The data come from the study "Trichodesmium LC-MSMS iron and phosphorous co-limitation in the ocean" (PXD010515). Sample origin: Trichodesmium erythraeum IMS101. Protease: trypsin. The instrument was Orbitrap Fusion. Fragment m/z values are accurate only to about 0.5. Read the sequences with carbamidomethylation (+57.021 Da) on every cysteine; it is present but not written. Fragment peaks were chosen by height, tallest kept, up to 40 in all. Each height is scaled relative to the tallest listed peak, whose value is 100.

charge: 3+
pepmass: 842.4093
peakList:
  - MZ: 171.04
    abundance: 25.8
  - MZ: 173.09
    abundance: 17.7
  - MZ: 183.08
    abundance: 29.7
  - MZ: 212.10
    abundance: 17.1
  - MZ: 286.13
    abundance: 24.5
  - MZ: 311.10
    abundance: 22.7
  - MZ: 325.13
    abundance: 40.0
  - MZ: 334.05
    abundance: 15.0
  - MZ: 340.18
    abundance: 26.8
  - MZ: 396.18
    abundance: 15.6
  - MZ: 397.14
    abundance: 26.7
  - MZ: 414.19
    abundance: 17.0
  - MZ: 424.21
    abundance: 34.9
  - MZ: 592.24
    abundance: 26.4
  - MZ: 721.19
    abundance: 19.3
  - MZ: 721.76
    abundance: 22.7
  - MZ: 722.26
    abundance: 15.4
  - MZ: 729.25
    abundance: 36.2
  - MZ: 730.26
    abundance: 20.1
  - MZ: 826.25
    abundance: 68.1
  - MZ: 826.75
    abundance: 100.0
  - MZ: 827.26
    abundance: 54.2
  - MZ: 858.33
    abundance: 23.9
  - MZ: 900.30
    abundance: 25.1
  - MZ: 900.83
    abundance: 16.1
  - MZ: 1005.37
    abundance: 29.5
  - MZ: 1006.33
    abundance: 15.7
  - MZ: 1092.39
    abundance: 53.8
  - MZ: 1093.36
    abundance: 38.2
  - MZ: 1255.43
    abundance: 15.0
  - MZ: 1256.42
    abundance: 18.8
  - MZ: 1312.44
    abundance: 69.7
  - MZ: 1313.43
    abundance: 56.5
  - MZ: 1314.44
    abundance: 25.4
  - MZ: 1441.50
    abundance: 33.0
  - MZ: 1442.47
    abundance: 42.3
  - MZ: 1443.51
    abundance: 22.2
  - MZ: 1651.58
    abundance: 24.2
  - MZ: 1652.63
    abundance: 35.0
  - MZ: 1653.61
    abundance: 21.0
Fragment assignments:
826.75,y14^2
1312.44,y11
1313.43,y11 isotope
1092.39,y9
325.13,b4-H2O
1093.36,y9 isotope
729.25,y6
424.21,b5-H2O
1441.50,y12
1005.37,y8
592.24,y5
171.04,b2
900.30,y15^2
1651.58,y14
858.33,y7
721.76,y12^2
730.26,y6 isotope
173.09,y3^2
414.19,y4-H2O or a5
1006.33,y8 isotope
1255.43,y10
Top hit: LGATVVGEFPIEGYSFEHCSAVR
Confidence in the match: 99%
Precursor error: +0.2 ppm; Explained intensity: 58%; Cleavages seen: 12 of 22; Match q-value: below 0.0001; Organism: Trichodesmium erythraeum; Measured neutral mass: 2524.206 Da; Order not fixed by the main ion series: L1-G2, A3-E8, P10-I11, C19-S20, A21-R23